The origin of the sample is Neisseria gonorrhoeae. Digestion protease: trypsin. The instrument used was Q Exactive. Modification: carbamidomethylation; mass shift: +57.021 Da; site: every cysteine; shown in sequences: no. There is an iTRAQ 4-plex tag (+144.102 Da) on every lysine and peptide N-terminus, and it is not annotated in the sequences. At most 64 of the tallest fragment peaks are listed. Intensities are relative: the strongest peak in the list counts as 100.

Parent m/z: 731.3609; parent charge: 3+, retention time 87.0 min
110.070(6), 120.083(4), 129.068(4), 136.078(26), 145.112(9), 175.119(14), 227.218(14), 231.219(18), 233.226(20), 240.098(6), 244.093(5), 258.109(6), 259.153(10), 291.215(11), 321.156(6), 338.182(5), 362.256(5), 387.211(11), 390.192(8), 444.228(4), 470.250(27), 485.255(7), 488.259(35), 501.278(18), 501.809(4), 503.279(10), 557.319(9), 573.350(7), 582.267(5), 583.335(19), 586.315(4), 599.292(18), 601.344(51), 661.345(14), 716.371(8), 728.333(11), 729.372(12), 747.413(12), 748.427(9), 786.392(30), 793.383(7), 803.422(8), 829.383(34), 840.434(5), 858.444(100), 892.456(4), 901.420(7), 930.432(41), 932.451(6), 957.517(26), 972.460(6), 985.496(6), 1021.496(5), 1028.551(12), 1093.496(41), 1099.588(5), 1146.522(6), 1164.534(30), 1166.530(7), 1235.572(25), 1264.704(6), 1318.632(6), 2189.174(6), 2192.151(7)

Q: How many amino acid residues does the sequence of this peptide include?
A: It contains 17 residues.

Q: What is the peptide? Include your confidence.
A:
- NQTLEQVAAYTTENFYR: 99%

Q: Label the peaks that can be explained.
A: 858.444 = b6, 601.344 = b4, 930.432 = y7, 1093.496 = y8, 488.259 = b3, 829.383 = y6, 1164.534 = y9, 470.250 = b3-H2O, 957.517 = b7, 136.078 = imm Y, 1235.572 = y10, 583.335 = b4-H2O, 599.292 = y4, 175.119 = y1, 1028.551 = b8, 387.211 = b2, 728.333 = y5, 259.153 = b1, 573.350 = a4, 485.255 = y3, 258.109 = int. EQ, 1146.522 = y9-H2O, 240.098 = int. EQ-H2O, 321.156 = y2-NH3, 1099.588 = b9, 840.434 = b6-H2O, 582.267 = y4-NH3, 244.093 = int. EN, 338.182 = y2, 120.083 = imm F
Looks chimeric with: NMITGAAQMDGAILVCSAADGPMPQTR [z=4] - 390.192 = b2, 501.278 = y4, 503.279 = b3, 661.345 = b5, 729.372 = y6, 786.392 = y7, 803.422 = b7, 901.420 = y8, 972.460 = y9